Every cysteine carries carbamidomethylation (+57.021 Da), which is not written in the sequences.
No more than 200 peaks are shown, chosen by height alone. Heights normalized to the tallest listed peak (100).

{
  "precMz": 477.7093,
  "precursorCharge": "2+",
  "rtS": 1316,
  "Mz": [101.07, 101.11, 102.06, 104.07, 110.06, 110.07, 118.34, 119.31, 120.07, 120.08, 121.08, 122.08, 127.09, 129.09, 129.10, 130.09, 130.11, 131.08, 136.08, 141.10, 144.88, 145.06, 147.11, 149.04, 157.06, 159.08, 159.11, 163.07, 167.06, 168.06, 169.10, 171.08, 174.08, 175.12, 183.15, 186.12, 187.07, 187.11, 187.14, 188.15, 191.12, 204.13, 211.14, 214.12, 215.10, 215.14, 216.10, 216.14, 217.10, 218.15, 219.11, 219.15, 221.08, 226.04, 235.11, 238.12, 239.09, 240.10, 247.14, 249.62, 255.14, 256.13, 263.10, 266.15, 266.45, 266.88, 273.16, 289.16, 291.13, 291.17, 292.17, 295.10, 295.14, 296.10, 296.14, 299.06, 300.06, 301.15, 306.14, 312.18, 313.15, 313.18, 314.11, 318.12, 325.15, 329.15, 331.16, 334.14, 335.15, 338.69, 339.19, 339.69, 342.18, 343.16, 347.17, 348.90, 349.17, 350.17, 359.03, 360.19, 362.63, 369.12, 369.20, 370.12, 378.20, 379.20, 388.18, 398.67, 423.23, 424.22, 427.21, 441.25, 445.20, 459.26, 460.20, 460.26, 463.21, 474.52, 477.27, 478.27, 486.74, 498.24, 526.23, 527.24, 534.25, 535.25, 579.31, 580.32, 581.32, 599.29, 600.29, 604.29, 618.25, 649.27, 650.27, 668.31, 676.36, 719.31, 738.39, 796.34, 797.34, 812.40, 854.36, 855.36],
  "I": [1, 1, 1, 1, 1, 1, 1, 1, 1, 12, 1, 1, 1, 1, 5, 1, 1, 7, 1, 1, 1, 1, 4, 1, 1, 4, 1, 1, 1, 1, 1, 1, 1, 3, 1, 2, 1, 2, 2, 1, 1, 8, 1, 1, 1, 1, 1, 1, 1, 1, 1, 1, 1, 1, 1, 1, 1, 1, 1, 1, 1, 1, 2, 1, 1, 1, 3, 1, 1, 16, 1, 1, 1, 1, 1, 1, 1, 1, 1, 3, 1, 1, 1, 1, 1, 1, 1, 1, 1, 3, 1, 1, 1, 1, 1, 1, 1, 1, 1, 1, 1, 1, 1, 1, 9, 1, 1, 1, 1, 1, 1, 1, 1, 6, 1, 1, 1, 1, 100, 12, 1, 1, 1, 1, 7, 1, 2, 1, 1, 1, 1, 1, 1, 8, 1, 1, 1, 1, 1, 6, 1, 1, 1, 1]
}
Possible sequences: {"SAFDAQCR": "99%"}
Monoisotopic mass: 953.4025 Da
Precursor error: +1.6 ppm
Explained intensity: 19%
Backbone bonds with an ion: 6 of 7
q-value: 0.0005
Neutral mass: 953.404 Da
Residues the ladder does not order: S1-A2
Interpreted peaks: 175.12 [y1 +R] | 335.15 [y2 +C] | 463.21 [y3 +Q] | 534.25 [y4 +A] | 649.27 [y5 +D] | 796.34 [y6 +F] | 398.67 [y6++] | 159.08 [b2 +SA] | 306.14 [b3 +F] | 318.12 [y2-NH3] | 445.20 [y3-H2O] | 131.08 [a2] | 101.07 [imm Q] | 120.08 [imm F] | 121.08 [imm F isotope] | 535.25 [y4 isotope] | 650.27 [y5 isotope] | 797.34 [y6 isotope]

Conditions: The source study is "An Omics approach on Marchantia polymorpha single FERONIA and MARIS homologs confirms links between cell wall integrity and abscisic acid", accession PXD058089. The sample originates from Marchantia polymorpha. Recorded for this sample: run type: fraction series; material: thallus with rhizoids; pooled conditions: Tak-1, Tak-2, Mpfer-1, Mpmri-1; extract: strong cation exchange fractionation; fraction: SCX fraction 6. Proteins were subjected to digestion with trypsin. Fragmentation by HCD; spectra measured on Q Exactive Plus.